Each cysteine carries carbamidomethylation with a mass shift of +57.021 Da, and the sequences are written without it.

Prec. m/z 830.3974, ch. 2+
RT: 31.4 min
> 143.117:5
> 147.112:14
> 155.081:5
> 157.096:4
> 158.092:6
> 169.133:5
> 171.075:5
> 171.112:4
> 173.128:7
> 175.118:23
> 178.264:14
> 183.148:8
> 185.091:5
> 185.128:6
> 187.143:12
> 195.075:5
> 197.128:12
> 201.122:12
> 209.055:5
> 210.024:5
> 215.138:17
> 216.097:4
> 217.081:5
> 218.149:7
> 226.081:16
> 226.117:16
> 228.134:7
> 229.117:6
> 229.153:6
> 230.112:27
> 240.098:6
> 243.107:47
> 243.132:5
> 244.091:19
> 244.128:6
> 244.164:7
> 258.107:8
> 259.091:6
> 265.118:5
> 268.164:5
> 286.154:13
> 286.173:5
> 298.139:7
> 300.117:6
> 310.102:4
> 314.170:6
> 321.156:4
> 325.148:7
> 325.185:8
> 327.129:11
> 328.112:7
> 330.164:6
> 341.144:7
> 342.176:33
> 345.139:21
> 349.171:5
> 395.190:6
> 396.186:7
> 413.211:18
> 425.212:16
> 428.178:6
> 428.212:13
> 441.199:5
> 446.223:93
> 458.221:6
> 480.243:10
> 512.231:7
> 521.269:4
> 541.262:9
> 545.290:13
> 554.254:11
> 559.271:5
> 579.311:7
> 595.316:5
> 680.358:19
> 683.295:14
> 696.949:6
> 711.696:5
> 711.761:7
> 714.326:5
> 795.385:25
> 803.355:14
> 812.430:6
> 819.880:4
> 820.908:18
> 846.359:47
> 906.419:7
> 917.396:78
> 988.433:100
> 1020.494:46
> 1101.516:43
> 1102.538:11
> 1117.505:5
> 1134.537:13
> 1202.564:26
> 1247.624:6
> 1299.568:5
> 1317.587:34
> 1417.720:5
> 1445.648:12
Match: LTQDTLAAYEESYR (99%)
PTMs: none
Molecular formula: C72H110N18O27
Measured neutral mass: 1658.780 Da
Order not shown by the fragments: L1-T2, S12-Y13
Peak annotations: 988.433: y8; 917.396: y7; 846.359: y6; 1101.516: y9; 1317.587: y11; 1202.564: y10; 175.118: y1; 345.139: internal-TQD; 215.138: b2; 425.212: y3; 683.295: y5; 187.143: a2; 1445.648: y12; 197.128: b2-H2O; 327.129: internal-TQD-H2O; 554.254: y4; 541.262: b5-H2O; 325.185: b3-H2O; 158.092: y1-NH3; 330.164: internal-DTL; 458.221: b4; 714.326: y12-H2O++; 1299.568: y11-H2O; 559.271: b5; 441.199: b4-NH3; 286.173: internal-TLA; 268.164: internal-TLA-H2O; 321.156: y2-NH3
Looks chimeric with: NQVALNPQNTVFDAK, charge 2, m/z 829.93; its peaks: 147.112: y1; 218.149: y2; 243.107: b2; 342.176: b3; 413.211: b4; 480.243: y4; 579.311: y5; 680.358: y6

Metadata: Proteolysis: trypsin. Spectra were acquired by HCD fragmentation; the instrument was Orbitrap Fusion Lumos.